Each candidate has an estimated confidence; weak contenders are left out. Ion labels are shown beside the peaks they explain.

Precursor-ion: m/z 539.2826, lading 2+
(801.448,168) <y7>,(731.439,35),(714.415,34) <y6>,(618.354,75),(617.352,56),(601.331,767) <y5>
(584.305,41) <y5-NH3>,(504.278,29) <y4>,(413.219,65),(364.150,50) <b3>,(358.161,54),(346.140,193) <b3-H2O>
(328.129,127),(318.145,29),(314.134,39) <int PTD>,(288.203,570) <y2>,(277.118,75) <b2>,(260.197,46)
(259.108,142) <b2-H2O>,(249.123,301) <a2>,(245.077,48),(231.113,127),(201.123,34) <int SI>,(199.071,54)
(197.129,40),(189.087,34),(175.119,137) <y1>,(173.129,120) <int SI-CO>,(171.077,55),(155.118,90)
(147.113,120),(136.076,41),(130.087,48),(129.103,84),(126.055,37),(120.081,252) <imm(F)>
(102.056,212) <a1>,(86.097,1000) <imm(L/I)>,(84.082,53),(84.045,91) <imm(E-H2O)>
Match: EFSIPTDLR
Reliability: firm, 99%
Chemical formula: C48H76N12O16
Backbone bonds with an ion: 6 of 8
Precursor neutral mass: 1076.551 Da
Residues the ladder does not order: E1-F2, T6-D7

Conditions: enzyme=trypsin. Note that the instrument was Q Exactive.